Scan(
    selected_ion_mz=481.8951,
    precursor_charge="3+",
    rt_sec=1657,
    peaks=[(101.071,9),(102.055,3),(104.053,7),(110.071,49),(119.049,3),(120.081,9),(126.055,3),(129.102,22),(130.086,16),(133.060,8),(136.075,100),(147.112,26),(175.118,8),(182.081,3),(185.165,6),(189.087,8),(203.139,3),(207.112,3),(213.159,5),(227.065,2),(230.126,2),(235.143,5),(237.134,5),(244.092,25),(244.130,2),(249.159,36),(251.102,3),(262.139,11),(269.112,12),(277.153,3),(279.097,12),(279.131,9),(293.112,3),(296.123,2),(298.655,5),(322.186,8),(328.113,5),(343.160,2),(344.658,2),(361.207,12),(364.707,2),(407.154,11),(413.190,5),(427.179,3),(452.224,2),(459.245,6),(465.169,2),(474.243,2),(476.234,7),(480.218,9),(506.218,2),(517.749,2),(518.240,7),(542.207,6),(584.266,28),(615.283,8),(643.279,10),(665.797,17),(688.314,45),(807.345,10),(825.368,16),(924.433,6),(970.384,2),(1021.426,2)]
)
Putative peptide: LYDQVHPDDVDK - very high
Mods: none | Calculated mass: 1442.6678 Da | Matched intensity: 76% | Source protein: Aryl hydrocarbon receptor nuclear translocator (ARNT, P27540) | Residues the ladder does not order: D3-Q4, P7-D8
Explained peaks:
101.071 → imm. Q
110.071 → imm. H
129.102 → y1-H2O
130.086 → y1-NH3
136.075 → imm. Y
147.112 → y1
237.134 → internal VH
244.092 → internal DQ
244.130 → y2-H2O
249.159 → a2
251.102 → internal YD-CO
262.139 → y2
277.153 → b2
279.097 → internal YD
328.113 → internal PDD
343.160 → internal DQV
344.658 → y6++
361.207 → y3
407.154 → internal YDQ
413.190 → y7++
427.179 → internal PDDV
465.169 → internal HPDD
476.234 → y4
480.218 → internal DQVH
517.749 → y9-H2O++
518.240 → y9-NH3++
542.207 → internal PDDVD
584.266 → y10++
665.797 → y11++
688.314 → y6
825.368 → y7
924.433 → y8

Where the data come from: Sampled organism(s): Homo sapiens. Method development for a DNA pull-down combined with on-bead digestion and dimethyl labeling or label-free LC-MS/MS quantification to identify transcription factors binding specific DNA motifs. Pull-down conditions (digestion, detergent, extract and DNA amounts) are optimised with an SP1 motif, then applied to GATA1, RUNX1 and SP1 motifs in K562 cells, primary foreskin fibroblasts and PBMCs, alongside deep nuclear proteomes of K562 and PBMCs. Sample details: strain: K562; treatment: none (nuclear proteome); extract: nuclear extract, FASP digest; method: label-free, SAX fractionation; fraction: SAX pH 5. Fragmentation was carried out by HCD.